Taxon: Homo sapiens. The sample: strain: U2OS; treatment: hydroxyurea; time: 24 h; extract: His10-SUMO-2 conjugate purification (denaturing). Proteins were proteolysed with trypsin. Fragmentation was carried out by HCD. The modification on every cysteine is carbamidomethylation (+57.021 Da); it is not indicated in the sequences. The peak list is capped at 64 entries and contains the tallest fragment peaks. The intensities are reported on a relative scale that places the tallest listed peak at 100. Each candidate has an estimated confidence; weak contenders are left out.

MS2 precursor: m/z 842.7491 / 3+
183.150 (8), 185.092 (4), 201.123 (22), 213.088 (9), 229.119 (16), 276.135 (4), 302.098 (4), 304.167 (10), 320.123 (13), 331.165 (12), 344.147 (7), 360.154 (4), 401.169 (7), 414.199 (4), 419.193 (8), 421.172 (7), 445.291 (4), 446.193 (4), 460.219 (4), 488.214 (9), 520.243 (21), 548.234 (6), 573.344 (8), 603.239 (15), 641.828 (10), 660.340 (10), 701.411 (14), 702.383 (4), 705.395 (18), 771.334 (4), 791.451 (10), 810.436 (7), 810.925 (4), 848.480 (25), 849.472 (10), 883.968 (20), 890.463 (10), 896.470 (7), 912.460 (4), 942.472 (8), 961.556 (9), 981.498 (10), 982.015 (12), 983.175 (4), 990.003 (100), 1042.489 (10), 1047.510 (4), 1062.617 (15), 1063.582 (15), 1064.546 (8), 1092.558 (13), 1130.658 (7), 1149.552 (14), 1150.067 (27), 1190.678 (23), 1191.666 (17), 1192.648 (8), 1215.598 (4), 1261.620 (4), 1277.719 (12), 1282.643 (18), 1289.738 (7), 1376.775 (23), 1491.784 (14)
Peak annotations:
| m/z | ion |
|---|---|
| 445.29 | y4 |
| 573.34 | y5 +Q |
| 701.41 | y6 +Q |
| 848.48 | y7 +F |
| 961.56 | y8 +L |
| 1062.62 | y9 +T |
| 1190.68 | y10 +Q |
| 1289.74 | y11 +V |
| 1376.78 | y12 +S |
| 1491.78 | y13 +D |
| 810.44 | y14 2+ +Q |
| 883.97 | y15 2+ +F |
| 990.00 | y17 2+ +PD |
| 1149.55 | y20 2+ +DGF |
| 229.12 | b2 +VE |
| 344.15 | b3 +D |
| 401.17 | b4 +G |
| 548.23 | b5 +F |
| 981.50 | y17-NH3 2+ |
| 201.12 | a2 |
| 520.24 | a5 |
| 185.09 | int. PD-CO |
| 213.09 | int. PD |
| 276.14 | int. FQ |
| 302.10 | int. EDG |
| 320.12 | int. DGF |
| 488.21 | int. PDFQ |
Assignment: VEDGFPDFQDSVQTLFQQARAK
ID confidence: high
PTMs: none | Calculated monoisotopic mass: 2525.2187 Da | Precursor error: +2.7 ppm | Share of listed intensity explained: 55% | Source protein: NGFI-A-binding protein 1 (NAB1, Q13506) | Location: 334-355